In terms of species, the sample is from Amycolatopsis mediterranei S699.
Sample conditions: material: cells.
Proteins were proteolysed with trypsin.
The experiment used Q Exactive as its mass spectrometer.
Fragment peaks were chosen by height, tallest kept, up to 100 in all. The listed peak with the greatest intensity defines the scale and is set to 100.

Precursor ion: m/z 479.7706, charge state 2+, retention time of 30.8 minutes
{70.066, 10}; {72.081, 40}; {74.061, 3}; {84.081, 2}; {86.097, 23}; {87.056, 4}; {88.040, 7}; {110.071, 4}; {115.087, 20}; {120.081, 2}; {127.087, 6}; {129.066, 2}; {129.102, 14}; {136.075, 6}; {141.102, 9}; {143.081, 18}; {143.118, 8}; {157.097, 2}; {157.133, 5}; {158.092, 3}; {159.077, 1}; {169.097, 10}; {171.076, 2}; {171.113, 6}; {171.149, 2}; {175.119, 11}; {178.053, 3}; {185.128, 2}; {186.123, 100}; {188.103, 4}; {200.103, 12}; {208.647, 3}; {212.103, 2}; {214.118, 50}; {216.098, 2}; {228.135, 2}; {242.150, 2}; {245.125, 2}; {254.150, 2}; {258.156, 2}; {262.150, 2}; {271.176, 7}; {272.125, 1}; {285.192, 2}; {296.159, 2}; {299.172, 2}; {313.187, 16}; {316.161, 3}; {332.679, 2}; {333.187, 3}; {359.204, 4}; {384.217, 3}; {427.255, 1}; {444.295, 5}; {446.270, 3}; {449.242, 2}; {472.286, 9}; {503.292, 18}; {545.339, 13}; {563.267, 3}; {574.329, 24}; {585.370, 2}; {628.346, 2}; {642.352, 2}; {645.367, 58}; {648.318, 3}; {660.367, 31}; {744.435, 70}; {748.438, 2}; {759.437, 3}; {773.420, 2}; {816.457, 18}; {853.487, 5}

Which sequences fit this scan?
AAGVDTGLVR 0.99

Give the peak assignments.
72.08 -> imm. V | 74.06 -> imm. T | 86.10 -> imm. L/I | 88.04 -> imm. D | 115.09 -> a2 | 143.08 -> b2 | 158.09 -> y1-NH3 | 175.12 -> y1 | 200.10 -> b3 | 228.14 -> internal AGV | 271.18 -> a4 | 272.13 -> internal GVD | 299.17 -> b4 | 444.30 -> y4 | 545.34 -> y5 | 642.35 -> y6-H2O | 660.37 -> y6 | 759.44 -> y7 | 816.46 -> y8
Probable second peptide in the scan: NVVAAGLASR/2 at m/z 479.28, with 214.12 -> b2 | 262.15 -> y2 | 313.19 -> b3 | 333.19 -> y3 | 446.27 -> y4 | 503.29 -> y5 | 574.33 -> y6 | 645.37 -> y7 | 744.44 -> y8